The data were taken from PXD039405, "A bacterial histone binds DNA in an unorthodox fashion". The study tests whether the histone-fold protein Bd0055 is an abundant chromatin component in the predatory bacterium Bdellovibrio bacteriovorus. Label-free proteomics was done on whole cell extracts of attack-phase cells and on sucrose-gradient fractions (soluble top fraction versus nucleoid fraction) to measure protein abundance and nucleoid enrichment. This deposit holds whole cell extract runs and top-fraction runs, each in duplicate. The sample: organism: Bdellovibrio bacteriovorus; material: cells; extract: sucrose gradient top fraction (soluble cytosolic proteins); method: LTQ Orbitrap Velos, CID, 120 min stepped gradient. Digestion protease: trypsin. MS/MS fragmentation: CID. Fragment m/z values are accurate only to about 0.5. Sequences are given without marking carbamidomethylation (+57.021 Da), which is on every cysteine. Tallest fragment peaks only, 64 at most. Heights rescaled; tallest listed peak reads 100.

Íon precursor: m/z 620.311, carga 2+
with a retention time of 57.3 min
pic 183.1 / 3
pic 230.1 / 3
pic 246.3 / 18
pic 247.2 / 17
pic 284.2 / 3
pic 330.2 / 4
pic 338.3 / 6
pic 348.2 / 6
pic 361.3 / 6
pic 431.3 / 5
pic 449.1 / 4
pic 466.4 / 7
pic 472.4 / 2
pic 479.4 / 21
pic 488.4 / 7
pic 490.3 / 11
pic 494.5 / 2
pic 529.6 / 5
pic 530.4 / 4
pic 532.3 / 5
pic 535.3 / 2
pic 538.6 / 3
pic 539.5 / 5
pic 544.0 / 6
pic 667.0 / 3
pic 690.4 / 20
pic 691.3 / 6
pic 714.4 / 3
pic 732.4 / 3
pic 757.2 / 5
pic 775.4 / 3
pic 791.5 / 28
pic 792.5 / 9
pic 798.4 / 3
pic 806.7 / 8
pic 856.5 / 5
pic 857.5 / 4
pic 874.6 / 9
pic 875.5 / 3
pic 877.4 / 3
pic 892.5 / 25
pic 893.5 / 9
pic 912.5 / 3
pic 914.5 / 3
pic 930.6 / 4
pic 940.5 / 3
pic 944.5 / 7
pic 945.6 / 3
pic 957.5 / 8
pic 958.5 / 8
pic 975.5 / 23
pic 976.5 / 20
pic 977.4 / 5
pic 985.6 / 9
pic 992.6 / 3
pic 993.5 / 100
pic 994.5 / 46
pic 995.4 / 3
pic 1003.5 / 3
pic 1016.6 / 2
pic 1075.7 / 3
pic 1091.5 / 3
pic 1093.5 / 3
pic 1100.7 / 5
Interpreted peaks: 246.3 (y2 +VK), 361.3 (y3 +D), 490.3 (y4 +E), 690.4 (y6 +SI), 791.5 (y7 +T), 892.5 (y8 +T), 993.5 (y9 +T), 247.2 (b2 +VM(+15.99)), 348.2 (b3 +T), 1093.5 (b10), 874.6 (y8-H2O), 975.5 (y9-H2O), 330.2 (b3-H2O), 431.3 (b4-H2O), 532.3 (b5-H2O), 732.4 (b7-H2O), 691.3 (y6 iso1), 792.5 (y7 iso1), 893.5 (y8 iso1)
ID: VM(+15.99)TTTSIEDVK
Confidence in the match: confident, 99%
Elemental formula: C51H90N12O21S; Monoisotopic mass: 1238.6064 Da; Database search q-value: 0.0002; Protein: Malonyl CoA-acyl carrier protein transacylase (B9G79_09040, A0A1Z3N8D4); Organism: Bdellovibrio bacteriovorus; Measured neutral mass: 1238.607 Da; Residues the ladder does not order: V1-M2, S6-I7